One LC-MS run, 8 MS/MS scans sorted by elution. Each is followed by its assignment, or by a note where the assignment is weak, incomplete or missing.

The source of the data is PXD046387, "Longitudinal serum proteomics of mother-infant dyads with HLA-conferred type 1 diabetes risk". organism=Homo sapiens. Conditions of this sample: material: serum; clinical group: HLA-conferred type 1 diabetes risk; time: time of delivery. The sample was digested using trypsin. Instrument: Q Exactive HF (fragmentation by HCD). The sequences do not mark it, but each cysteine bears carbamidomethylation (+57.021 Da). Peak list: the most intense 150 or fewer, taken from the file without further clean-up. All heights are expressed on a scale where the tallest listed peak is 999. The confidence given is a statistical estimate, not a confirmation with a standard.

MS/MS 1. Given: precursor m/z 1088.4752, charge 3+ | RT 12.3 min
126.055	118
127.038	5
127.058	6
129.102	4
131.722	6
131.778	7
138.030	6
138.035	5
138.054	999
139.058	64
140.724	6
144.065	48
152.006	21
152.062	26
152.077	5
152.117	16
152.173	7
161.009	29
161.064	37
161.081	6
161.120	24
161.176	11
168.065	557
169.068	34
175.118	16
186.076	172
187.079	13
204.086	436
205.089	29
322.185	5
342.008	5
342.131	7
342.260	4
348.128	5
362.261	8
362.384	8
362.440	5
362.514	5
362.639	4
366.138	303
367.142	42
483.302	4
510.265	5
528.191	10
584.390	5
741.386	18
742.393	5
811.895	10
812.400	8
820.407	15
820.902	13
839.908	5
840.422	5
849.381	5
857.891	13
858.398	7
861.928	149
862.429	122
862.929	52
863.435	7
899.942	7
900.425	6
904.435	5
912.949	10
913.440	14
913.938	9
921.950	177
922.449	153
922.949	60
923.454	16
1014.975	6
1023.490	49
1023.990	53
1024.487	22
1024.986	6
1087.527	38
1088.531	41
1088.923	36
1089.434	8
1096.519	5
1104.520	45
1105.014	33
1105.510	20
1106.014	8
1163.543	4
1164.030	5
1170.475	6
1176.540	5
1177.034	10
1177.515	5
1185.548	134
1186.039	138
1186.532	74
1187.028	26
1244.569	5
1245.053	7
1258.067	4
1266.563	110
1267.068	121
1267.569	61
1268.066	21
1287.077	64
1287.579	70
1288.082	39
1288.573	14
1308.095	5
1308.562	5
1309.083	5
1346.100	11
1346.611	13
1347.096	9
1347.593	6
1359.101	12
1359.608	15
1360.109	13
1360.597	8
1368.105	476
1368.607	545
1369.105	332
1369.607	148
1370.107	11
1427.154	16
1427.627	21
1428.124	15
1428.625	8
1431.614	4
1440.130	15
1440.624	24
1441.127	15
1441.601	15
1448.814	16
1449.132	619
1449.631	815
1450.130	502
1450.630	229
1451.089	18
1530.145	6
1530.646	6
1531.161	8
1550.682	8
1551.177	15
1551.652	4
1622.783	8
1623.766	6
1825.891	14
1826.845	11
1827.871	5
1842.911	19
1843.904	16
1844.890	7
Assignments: nothing assigned
Likeliest peptide: unassigned

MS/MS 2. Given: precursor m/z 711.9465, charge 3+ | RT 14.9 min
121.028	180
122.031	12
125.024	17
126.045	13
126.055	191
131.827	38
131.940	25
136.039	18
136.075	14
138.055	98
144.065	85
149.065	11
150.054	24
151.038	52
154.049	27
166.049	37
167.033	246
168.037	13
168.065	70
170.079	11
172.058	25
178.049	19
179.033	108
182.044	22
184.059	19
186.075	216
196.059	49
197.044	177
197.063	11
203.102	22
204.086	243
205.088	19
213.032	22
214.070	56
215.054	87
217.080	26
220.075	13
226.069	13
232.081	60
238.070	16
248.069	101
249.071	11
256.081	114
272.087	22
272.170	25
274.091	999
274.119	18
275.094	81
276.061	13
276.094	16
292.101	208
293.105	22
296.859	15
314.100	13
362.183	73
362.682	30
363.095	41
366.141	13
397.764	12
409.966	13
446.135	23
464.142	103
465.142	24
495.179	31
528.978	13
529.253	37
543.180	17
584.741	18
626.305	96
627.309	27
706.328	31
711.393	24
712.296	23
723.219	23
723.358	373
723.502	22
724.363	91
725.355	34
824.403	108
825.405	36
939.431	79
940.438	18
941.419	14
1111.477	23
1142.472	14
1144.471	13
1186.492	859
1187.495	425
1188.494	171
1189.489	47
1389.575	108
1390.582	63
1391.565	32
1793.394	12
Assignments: 272.170 y2 +PR | 529.253 y4 +PC | 626.305 y5 +P | 723.358 y6 +P | 362.183 y6++ | 824.403 y7 +T | 939.431 y8 +D | 248.069 b2 +SC | 363.095 b3 +D | 464.142 b4 +T | 706.328 y6-NH3 | 446.135 b4-H2O | 543.180 b5-H2O | 220.075 a2 | 138.055 HexNAc fragment oxonium | 144.065 HexNAc fragment oxonium | 168.065 HexNAc-2H2O oxonium | 186.075 HexNAc-H2O oxonium | 204.086 HexNAc oxonium | 274.091 NeuAc-H2O oxonium | 292.101 NeuAc oxonium | 366.141 HexHexNAc oxonium | 1186.492 Y0 | 1389.575 Y1 | 217.080 int DT | 205.088 HexNAc oxonium iso1 | 249.071 b2 iso1 | 275.094 NeuAc-H2O oxonium iso1 | 293.105 NeuAc oxonium iso1 | 362.682 y6++ iso1 | 465.142 b4 iso1 | 627.309 y5 iso1 | 724.363 y6 iso1 | 825.405 y7 iso1 | 940.438 y8 iso1 | 1187.495 Y0 iso1 | 1188.494 Y0 iso2 | 1189.489 Y0 iso3 | 1390.582 Y1 iso1
Likeliest peptide: SCDTPPPCPR with O-linked sugar of composition HexNAc1Hex1NeuAc2 (+947.323 Da); the site is not settled (confidence 90%)

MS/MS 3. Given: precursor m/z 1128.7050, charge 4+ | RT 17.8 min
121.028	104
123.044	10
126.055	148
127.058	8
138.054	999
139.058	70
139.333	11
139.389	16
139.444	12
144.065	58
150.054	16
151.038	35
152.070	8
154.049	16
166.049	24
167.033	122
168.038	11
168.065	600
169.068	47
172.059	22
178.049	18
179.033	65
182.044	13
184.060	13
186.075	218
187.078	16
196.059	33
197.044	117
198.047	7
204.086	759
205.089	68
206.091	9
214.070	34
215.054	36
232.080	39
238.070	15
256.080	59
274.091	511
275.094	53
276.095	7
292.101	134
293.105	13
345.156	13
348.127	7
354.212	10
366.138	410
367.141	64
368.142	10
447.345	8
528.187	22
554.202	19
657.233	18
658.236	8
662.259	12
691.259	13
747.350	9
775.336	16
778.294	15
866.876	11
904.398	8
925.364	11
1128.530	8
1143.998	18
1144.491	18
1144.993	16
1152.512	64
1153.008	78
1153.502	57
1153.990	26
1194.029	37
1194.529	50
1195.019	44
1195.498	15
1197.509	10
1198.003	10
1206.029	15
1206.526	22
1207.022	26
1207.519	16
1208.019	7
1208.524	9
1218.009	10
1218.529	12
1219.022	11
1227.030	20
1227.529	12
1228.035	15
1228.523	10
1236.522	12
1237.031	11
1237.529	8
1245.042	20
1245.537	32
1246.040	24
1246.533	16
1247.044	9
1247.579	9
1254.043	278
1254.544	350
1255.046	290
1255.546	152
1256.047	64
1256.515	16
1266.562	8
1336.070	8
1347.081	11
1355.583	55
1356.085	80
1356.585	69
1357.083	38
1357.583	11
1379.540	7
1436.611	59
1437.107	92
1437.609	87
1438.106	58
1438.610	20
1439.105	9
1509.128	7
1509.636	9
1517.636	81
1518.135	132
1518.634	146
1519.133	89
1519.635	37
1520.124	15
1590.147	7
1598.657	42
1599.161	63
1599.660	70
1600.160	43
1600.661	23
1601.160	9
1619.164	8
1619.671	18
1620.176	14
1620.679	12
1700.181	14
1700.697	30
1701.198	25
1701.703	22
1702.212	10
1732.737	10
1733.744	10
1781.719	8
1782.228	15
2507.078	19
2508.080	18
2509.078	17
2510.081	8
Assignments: 554.202 y4 | 691.259 y5 +H | 778.294 y6 +S | 925.364 y7 +F | 345.156 b3 +ICA | 662.259 b6 +MEG | 775.336 b7 +L | 747.350 a7 | 138.054 HexNAc fragment oxonium | 144.065 HexNAc fragment oxonium | 168.065 HexNAc-2H2O oxonium | 186.075 HexNAc-H2O oxonium | 204.086 HexNAc oxonium | 274.091 NeuAc-H2O oxonium | 292.101 NeuAc oxonium | 366.138 HexHexNAc oxonium | 528.187 Hex2HexNAc oxonium | 657.233 HexHexNAcNeuAc oxonium | 1152.512 Y0++ | 1254.043 Y1++ | 1355.583 Y2++ | 1436.611 Y3++ | 1517.636 Y4++ | 1598.657 Y5++ | 2507.078 Y1 | 354.212 int PQK | 139.058 HexNAc fragment oxonium iso1 | 169.068 HexNAc-2H2O oxonium iso1 | 187.078 HexNAc-H2O oxonium iso1 | 205.089 HexNAc oxonium iso1 | 206.091 HexNAc oxonium iso2 | 275.094 NeuAc-H2O oxonium iso1 | 276.095 NeuAc-H2O oxonium iso2 | 293.105 NeuAc oxonium iso1 | 367.141 HexHexNAc oxonium iso1 | 368.142 HexHexNAc oxonium iso2 | 658.236 HexHexNAcNeuAc oxonium iso1 | 1153.008 Y0++ iso1 | 1153.502 Y0++ iso2 | 1254.544 Y1++ iso1 | 1255.046 Y1++ iso2 | 1255.546 Y1++ iso3 | 1356.085 Y2++ iso1 | 1356.585 Y2++ iso2 | 1357.083 Y2++ iso3 | 1437.107 Y3++ iso1 | 1437.609 Y3++ iso2 | 1438.106 Y3++ iso3 | 1518.135 Y4++ iso1 | 1518.634 Y4++ iso2 | 1519.133 Y4++ iso3 | 1599.161 Y5++ iso1 | 1599.660 Y5++ iso2 | 1600.160 Y5++ iso3 | 2508.080 Y1 iso1 | 2509.078 Y1 iso2 | 2510.081 Y1 iso3
Likeliest peptide: ICAMEGLPQKHNFSHCCSK carrying about 2206 Da of N-glycan of unsettled composition, taking the precursor as the M+2 isotope peak (confidence 90%)

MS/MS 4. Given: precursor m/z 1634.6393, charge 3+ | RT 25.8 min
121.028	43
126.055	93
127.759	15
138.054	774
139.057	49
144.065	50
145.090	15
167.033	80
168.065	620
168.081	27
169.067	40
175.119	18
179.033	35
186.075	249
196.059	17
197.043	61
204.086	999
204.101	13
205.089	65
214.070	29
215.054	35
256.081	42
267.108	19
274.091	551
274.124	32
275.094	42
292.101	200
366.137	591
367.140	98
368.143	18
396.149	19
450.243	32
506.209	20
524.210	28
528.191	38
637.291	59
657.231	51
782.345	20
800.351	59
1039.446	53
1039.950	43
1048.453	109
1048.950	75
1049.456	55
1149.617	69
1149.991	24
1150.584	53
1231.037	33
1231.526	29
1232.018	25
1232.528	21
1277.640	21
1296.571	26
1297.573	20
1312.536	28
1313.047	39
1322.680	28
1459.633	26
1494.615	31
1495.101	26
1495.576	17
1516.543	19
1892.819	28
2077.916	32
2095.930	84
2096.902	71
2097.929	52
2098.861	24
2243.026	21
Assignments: 175.119 y1 +R | 450.243 y3 +FQ | 267.108 b2 +EH | 396.149 b3 +E | 524.210 b5 +GA | 637.291 b6 +I | 800.351 b7 +Y | 782.345 b7-H2O | 138.054 HexNAc fragment oxonium | 144.065 HexNAc fragment oxonium | 168.065 HexNAc-2H2O oxonium | 186.075 HexNAc-H2O oxonium | 204.086 HexNAc oxonium | 274.091 NeuAc-H2O oxonium | 292.101 NeuAc oxonium | 366.137 HexHexNAc oxonium | 528.191 Hex2HexNAc oxonium | 657.231 HexHexNAcNeuAc oxonium | 1048.453 Y1++ | 1149.991 Y2++ | 1231.037 Y3++ | 1892.819 Y0 | 2095.930 Y1 | 139.057 HexNAc fragment oxonium iso1 | 169.067 HexNAc-2H2O oxonium iso1 | 205.089 HexNAc oxonium iso1 | 275.094 NeuAc-H2O oxonium iso1 | 367.140 HexHexNAc oxonium iso1 | 368.143 HexHexNAc oxonium iso2 | 1048.950 Y1++ iso1 | 1049.456 Y1++ iso2
Likeliest peptide: EHEGAIYPDNTTDFQR plus an N-glycan near 3009 Da; its composition is open (confidence 90%)

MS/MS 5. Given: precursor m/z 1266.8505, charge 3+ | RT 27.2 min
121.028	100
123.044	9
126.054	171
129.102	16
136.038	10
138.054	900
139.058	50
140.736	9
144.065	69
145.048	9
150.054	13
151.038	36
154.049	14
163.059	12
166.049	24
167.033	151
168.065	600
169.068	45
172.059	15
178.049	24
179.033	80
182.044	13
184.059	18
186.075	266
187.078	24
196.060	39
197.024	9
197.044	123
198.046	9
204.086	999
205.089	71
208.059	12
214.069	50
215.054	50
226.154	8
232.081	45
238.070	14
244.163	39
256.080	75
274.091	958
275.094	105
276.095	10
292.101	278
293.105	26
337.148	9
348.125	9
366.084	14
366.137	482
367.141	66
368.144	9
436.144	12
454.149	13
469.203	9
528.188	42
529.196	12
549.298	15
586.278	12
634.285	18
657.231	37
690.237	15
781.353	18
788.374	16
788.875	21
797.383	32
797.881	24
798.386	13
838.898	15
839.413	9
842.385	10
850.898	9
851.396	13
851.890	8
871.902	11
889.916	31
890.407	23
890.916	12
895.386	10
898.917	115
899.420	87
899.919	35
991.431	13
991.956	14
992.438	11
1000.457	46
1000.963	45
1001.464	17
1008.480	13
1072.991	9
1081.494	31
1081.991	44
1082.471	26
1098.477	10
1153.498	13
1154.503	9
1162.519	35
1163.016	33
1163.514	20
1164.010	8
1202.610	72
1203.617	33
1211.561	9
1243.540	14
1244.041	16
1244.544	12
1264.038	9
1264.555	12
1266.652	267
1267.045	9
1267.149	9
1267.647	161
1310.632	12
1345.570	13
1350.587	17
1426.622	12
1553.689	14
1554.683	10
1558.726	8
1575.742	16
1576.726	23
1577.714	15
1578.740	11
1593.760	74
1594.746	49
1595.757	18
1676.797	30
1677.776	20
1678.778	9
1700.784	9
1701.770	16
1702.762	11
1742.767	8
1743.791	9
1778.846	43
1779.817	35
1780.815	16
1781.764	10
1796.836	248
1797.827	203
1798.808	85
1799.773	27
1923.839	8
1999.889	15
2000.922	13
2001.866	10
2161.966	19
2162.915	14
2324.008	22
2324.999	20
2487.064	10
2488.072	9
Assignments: 244.163 y2 +PK | 634.285 y5 +TCE | 781.353 y6 +F | 1008.480 y8 +LN | 586.278 b5 | 1350.587 b11 | 129.102 y1-H2O | 226.154 y2-H2O | 138.054 HexNAc fragment oxonium | 144.065 HexNAc fragment oxonium | 168.065 HexNAc-2H2O oxonium | 186.075 HexNAc-H2O oxonium | 204.086 HexNAc oxonium | 274.091 NeuAc-H2O oxonium | 292.101 NeuAc oxonium | 366.137 HexHexNAc oxonium | 528.188 Hex2HexNAc oxonium | 657.231 HexHexNAcNeuAc oxonium | 797.383 Y0++ | 898.917 Y1++ | 1000.457 Y2++ | 1081.494 Y3++ | 1162.519 Y4++ | 1243.540 Y5++ | 1593.760 Y0 | 1796.836 Y1 | 1999.889 Y2 | 2161.966 Y3 | 2324.008 Y4 | 139.058 HexNAc fragment oxonium iso1 | 169.068 HexNAc-2H2O oxonium iso1 | 187.078 HexNAc-H2O oxonium iso1 | 205.089 HexNAc oxonium iso1 | 275.094 NeuAc-H2O oxonium iso1 | 276.095 NeuAc-H2O oxonium iso2 | 293.105 NeuAc oxonium iso1 | 367.141 HexHexNAc oxonium iso1 | 368.144 HexHexNAc oxonium iso2 | 529.196 Hex2HexNAc oxonium iso1 | 797.881 Y0++ iso1 | 798.386 Y0++ iso2 | 899.420 Y1++ iso1 | 899.919 Y1++ iso2 | 1000.963 Y2++ iso1 | 1001.464 Y2++ iso2 | 1081.991 Y3++ iso1 | 1163.016 Y4++ iso1 | 1163.514 Y4++ iso2 | 1164.010 Y4++ iso3 | 1244.041 Y5++ iso1 | 1244.544 Y5++ iso2 | 1797.827 Y1 iso1 | 2324.999 Y4 iso1
Likeliest peptide: ENKDVLN[+2204.7724]FTCEPK (confidence 90%)
Precursor mass error: +1.8 ppm; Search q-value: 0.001

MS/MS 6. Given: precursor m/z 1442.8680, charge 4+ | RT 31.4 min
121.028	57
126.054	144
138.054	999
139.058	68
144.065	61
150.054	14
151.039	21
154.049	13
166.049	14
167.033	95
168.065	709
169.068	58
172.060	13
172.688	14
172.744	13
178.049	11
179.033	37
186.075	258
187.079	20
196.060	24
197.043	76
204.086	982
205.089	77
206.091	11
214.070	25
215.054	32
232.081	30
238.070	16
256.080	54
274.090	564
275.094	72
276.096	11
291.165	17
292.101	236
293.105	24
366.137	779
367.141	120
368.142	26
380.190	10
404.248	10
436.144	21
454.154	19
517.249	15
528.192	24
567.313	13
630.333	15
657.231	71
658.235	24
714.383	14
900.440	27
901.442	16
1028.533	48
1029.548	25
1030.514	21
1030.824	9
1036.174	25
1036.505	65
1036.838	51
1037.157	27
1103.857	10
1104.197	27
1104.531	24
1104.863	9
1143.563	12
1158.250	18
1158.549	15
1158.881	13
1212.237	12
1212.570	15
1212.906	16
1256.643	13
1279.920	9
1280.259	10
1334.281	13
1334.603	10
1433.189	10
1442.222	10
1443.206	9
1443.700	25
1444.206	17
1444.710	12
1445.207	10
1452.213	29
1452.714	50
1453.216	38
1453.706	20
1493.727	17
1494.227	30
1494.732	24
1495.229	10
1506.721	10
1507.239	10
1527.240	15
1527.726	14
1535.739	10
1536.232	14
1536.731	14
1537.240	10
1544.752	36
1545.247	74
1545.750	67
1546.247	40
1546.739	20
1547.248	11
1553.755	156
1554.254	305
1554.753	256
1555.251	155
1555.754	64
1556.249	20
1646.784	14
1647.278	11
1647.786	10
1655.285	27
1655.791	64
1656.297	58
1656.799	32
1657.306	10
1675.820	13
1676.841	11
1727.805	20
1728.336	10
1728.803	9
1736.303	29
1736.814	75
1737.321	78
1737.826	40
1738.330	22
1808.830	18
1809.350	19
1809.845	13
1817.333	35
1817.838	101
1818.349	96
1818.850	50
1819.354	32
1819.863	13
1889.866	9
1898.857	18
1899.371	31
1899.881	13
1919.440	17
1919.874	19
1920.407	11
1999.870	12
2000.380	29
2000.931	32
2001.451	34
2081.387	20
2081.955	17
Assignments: 291.165 y3 +GSK | 404.248 y4 +I | 567.313 y5 +Y | 714.383 y6 +F | 900.440 y8 +GE | 1028.533 y9 +K | 1143.563 y10 +D | 1256.643 y11 +L | 1675.820 y15 | 517.249 b4 | 630.333 b5 +L | 138.054 HexNAc fragment oxonium | 144.065 HexNAc fragment oxonium | 168.065 HexNAc-2H2O oxonium | 186.075 HexNAc-H2O oxonium | 204.086 HexNAc oxonium | 366.137 HexHexNAc oxonium | 528.192 Hex2HexNAc oxonium | 1036.174 Y1+++ | 1103.857 Y2+++ | 1452.213 Y0++ | 1553.755 Y1++ | 1655.285 Y2++ | 1736.303 Y3++ | 1817.333 Y4++ | 139.058 HexNAc fragment oxonium iso1 | 169.068 HexNAc-2H2O oxonium iso1 | 187.079 HexNAc-H2O oxonium iso1 | 205.089 HexNAc oxonium iso1 | 206.091 HexNAc oxonium iso2 | 367.141 HexHexNAc oxonium iso1 | 368.142 HexHexNAc oxonium iso2 | 901.442 y8 iso1 | 1036.505 Y1+++ iso1 | 1036.838 Y1+++ iso2 | 1104.197 Y2+++ iso1 | 1104.531 Y2+++ iso2 | 1104.863 Y2+++ iso3 | 1452.714 Y0++ iso1 | 1453.216 Y0++ iso2 | 1453.706 Y0++ iso3 | 1554.254 Y1++ iso1 | 1554.753 Y1++ iso2 | 1555.251 Y1++ iso3 | 1655.791 Y2++ iso1 | 1656.297 Y2++ iso2 | 1656.799 Y2++ iso3 | 1736.814 Y3++ iso1 | 1737.321 Y3++ iso2 | 1737.826 Y3++ iso3 | 1817.838 Y4++ iso1 | 1818.349 Y4++ iso2 | 1818.850 Y4++ iso3
Likeliest peptide: ELHHLQEQNVSNAFLDKGEFYIGSK carrying about 2864 Da of N-glycan of unsettled composition, taking the precursor as the M+1 isotope peak (confidence 90%)

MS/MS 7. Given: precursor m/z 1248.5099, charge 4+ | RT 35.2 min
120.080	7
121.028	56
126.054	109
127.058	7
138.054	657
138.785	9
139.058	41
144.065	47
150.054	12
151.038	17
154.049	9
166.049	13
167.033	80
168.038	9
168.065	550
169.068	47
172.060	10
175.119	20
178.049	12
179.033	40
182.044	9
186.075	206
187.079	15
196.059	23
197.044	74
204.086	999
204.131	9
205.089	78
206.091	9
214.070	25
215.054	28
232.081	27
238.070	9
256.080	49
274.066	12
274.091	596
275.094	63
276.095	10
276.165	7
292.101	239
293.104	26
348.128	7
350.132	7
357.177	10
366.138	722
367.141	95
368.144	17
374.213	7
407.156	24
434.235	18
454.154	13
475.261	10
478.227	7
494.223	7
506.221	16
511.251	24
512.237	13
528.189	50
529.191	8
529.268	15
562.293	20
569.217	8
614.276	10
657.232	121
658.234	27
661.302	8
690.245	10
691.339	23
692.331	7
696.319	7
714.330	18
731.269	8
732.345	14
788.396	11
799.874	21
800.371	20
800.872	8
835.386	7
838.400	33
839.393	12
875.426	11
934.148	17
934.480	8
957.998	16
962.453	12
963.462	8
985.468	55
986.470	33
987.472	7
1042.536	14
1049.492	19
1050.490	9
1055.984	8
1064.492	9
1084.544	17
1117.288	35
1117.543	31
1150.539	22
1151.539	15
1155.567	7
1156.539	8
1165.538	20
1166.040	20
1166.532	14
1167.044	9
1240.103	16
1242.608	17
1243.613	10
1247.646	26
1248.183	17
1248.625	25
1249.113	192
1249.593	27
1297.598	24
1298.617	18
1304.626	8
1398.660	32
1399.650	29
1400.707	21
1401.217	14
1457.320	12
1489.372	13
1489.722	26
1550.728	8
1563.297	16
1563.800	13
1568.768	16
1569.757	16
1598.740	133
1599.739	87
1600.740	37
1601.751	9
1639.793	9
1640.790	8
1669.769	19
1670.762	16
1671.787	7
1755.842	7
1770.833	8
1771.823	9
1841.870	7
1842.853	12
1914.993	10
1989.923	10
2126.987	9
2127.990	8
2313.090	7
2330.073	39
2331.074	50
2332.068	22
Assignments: nothing assigned
Likeliest peptide: none found

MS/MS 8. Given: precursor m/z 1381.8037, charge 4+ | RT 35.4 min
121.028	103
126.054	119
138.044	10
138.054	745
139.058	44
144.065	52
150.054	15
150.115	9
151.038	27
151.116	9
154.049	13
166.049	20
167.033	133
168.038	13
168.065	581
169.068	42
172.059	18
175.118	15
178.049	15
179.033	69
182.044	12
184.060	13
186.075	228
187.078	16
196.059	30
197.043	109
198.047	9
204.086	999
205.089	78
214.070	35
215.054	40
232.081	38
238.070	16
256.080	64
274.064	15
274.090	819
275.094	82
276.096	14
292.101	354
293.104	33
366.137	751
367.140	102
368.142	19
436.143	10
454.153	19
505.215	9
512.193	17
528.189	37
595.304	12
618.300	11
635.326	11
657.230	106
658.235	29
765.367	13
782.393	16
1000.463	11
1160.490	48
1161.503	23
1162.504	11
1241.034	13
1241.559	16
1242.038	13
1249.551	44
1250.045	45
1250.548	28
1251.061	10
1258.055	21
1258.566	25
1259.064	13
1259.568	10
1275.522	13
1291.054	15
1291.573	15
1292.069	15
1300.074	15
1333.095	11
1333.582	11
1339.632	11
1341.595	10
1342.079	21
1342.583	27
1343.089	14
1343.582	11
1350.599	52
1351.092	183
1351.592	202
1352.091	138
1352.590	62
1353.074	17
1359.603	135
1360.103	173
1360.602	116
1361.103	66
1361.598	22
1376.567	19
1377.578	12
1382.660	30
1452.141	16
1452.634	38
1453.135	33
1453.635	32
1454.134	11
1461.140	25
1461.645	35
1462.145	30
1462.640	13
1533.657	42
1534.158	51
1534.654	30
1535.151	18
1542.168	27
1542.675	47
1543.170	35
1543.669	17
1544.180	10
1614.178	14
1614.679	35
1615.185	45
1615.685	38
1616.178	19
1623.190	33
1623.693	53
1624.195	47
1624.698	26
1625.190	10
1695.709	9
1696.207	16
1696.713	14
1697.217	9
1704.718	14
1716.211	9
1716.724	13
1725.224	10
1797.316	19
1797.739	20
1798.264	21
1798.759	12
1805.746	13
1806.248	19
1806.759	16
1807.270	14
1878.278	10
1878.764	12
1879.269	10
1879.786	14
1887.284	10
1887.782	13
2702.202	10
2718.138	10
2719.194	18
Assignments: nothing assigned
Likeliest peptide: unidentified